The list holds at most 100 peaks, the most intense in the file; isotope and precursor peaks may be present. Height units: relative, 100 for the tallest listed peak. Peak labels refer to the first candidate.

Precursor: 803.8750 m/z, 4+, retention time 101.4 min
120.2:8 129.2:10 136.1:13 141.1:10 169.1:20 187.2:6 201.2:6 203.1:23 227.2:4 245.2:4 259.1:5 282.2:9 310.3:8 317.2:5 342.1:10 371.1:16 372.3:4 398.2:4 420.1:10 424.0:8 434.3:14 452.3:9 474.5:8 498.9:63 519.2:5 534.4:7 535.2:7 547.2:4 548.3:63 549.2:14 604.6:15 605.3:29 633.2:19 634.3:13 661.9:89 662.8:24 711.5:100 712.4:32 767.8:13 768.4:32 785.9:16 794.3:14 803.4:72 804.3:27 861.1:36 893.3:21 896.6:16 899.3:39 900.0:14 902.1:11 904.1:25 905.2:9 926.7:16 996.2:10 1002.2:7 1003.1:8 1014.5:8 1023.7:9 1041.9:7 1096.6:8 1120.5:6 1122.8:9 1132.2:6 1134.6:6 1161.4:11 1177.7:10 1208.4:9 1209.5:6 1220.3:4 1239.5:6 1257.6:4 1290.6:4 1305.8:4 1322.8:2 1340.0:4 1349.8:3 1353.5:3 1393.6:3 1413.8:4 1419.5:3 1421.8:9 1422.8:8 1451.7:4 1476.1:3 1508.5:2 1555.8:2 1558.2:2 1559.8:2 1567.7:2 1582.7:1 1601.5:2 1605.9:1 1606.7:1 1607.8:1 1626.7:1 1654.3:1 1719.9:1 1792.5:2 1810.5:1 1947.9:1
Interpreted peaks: 203.1: y2 +LA, 371.1: y4 +PA, 317.2: b5²⁺, 434.3: b7²⁺ +PH, 996.2: b8 +E, 498.9: b8²⁺, 548.3: b9²⁺ +V, 1208.4: b10 +I, 604.6: b10²⁺, 1322.8: b11 +N, 661.9: b11²⁺, 711.5: b12²⁺ +V, 768.4: b13²⁺ +L, 1605.9: b14 +A, 861.1: b15²⁺ +D, 896.6: b16²⁺ +A, 1002.2: b18²⁺ +PN, 1177.7: b21²⁺ +PD(+23.96)D, 899.3: b24³⁺ +PED, 398.2: b3-NH3, 794.3: b14-H2O²⁺, 129.2: a1, 1393.6: a12, 633.2: y6 or b5, 1421.8: b25²⁺ or b12, 372.3: y4+i, 1209.5: b10+i, 1606.7: b14+i
Candidate peptides:
  REEAFPHEVINVLADAPNPDDPEDFPALA + an aluminium ion in place of three protons (+23.958 Da) (site open), 0.90
Observed mass: 3211.471 Da

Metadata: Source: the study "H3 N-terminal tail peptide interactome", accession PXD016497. The sample comes from Xenopus laevis. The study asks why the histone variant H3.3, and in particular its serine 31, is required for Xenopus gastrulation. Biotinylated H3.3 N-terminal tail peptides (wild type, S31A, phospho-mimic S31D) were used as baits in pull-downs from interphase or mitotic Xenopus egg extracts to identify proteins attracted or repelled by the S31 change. Conditions of this sample: material: egg extract; extract: biotinylated H3.3 N-terminal tail peptide pull-down, streptavidin beads. Proteolysis: trypsin. Tandem mass spectra were obtained on Orbitrap Fusion by means of HCD fragmentation. Expect fragment mass errors of up to 0.5 m/z.